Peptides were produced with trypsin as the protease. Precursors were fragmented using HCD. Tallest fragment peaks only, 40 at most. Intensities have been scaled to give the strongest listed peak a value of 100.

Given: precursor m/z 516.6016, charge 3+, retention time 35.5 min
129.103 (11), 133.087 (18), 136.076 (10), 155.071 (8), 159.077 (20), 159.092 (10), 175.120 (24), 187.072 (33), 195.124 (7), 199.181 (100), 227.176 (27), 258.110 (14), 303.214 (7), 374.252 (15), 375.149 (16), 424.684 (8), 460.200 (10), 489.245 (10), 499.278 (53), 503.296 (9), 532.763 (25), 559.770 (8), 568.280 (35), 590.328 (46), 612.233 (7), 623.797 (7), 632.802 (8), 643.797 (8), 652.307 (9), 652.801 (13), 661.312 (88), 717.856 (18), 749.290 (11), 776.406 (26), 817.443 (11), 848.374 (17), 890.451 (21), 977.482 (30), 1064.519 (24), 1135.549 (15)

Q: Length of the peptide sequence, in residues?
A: It has 14 residues.

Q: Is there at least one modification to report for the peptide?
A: Yes, as follows: deamidation on Q11.

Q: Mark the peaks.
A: y1 175.120 | y2 303.214 | y3 374.252 | y4 503.296 | y5 590.328 | y6 776.406 | y7 890.451 | y8 977.482 | y8++ 489.245 | y9 1064.519 | y9++ 532.763 | y10 1135.549 | y10++ 568.280 | y11++ 632.802 | y12++ 661.312 | y13++ 717.856 | b2 227.176 | y10-NH3++ 559.770 | y11-H2O++ 623.797 | y12-H2O++ 652.307 | y12-NH3++ 652.801 | a2 199.181 | internal AS 159.077 | internal GE 187.072 | internal GEA 258.110 | Imm-W 159.092

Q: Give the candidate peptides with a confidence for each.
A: LLGEASSNWSQ[Deamidated]AKR
Confidence: 99%

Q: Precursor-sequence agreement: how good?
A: With a calculated m/z of 516.5986, the error comes to +5.8 ppm.